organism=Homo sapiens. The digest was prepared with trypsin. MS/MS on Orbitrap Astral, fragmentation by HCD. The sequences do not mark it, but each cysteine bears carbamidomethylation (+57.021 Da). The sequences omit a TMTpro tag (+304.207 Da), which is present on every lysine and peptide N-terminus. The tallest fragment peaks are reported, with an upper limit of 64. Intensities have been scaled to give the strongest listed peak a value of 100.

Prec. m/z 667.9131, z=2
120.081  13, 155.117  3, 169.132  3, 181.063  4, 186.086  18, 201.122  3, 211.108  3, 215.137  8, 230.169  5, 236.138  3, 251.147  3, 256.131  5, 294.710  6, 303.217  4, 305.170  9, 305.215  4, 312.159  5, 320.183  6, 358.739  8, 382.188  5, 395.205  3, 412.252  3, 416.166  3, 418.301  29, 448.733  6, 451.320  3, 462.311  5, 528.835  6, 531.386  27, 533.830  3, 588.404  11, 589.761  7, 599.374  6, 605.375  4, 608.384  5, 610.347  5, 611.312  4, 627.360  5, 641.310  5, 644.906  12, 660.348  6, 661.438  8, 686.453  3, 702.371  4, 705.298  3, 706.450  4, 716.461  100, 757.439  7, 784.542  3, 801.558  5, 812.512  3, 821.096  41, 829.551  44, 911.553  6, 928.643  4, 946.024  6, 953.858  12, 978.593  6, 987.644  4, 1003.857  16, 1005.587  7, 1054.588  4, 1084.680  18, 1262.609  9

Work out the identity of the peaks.
320.183 -> y3 +SIT, 418.301 -> b1 +L, 531.386 -> b2 +I, 588.404 -> b3 +G, 716.461 -> b4 +Q, 829.551 -> b5 +I, 215.137 -> y2-H2O, 1084.680 -> b8-H2O, 801.558 -> a5, 305.215 -> tag ion

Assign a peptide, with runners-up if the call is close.
1. LIGQIVSSIT, probability 99%

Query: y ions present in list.
y3.

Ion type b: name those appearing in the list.
b1, b2, b3, b4 and b5.